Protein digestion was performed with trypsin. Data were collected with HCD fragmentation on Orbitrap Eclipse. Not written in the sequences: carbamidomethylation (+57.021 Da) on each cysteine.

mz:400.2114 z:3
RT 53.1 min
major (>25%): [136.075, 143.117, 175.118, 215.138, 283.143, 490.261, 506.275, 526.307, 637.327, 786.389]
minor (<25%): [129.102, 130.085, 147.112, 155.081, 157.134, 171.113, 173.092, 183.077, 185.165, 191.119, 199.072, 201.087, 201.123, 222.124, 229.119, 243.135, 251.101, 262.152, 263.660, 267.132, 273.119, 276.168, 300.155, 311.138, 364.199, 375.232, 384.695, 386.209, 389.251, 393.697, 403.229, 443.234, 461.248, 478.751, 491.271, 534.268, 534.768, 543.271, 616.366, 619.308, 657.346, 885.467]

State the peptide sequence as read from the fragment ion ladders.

The precursor ion (m/z 400.2114, charge 3+) has a neutral mass of 1197.612 Da.

In the y series, reading runs from the C-terminus and begins at water plus a proton (19.018):
y1 175.118: +156.100 = R
y2 276.168: +101.050 = T
y3 389.251: +113.083 = L/I
y4 526.307: +137.056 = H
y5 657.346: +131.039 = M
y6 786.389: +129.043 = E
y7 885.467: +99.078 = V
Remaining mass between the last y ion and MH+: 313.15 = an unresolved gap

From these steps alone: [gap 313.15]VEMHLTR. Any L could be I.

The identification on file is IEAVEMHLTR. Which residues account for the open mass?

IEA accounts for the 313.15 gap (calc. 313.164).
The peptide's calculated mass is 1197.618 Da.

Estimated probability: 99%
What each peak is:
y1: 175.118
y2: 276.168
y3: 389.251
y4: 526.307
y4 2+: 263.660
y5: 657.346
y6: 786.389
y6 2+: 393.697
y7: 885.467
y7 2+: 443.234
y8 2+: 478.751
y9 2+: 543.271
b2: 243.135
y6-H2O 2+: 384.695
y9-H2O 2+: 534.268
y9-NH3 2+: 534.768
a2: 215.138
internal EAV: 300.155